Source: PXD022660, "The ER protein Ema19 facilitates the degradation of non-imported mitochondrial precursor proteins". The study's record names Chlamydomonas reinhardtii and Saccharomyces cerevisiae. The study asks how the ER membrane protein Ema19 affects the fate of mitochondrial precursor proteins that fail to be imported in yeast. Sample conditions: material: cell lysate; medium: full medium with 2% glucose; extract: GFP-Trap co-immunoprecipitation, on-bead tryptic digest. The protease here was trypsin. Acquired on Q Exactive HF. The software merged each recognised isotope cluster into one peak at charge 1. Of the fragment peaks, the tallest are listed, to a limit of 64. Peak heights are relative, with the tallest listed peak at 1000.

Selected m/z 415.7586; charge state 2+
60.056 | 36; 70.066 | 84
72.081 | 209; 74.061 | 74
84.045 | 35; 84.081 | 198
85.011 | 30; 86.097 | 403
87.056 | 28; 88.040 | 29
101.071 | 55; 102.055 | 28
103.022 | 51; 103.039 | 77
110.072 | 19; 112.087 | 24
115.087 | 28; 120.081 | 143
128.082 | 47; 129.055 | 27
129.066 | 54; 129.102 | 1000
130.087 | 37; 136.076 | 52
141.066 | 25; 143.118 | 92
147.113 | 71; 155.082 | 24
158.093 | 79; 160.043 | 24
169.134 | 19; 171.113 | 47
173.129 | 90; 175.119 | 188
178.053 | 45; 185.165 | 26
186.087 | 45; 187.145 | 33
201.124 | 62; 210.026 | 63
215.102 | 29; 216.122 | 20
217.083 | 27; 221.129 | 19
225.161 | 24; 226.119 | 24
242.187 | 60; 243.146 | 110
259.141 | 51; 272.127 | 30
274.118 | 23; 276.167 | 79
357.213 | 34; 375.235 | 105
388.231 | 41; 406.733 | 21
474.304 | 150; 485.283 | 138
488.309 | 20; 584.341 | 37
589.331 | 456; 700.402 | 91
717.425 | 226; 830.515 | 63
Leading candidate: LKDVVTR
ID confidence: 98%
Could also be: none
Modifications: none | Monoisotopic mass: 829.5022 Da | Mass error: +0.6 ppm | Intensity explained: 46% | Backbone bonds with an ion: 6 of 6 | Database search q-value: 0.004
Peak identities:
mz,ion
72.08,immonium V
74.06,immonium T
84.08,immonium K-NH3
86.10,immonium L/I
88.04,immonium D
112.09,immonium R-NH3
158.09,y1-NH3
175.12,y1
225.16,b2-NH3
242.19,b2
259.14,y2-NH3
276.17,y2
357.21,b3
375.24,y3
474.30,y4
589.33,y5
700.40,y6-NH3
717.43,y6
830.52,precursor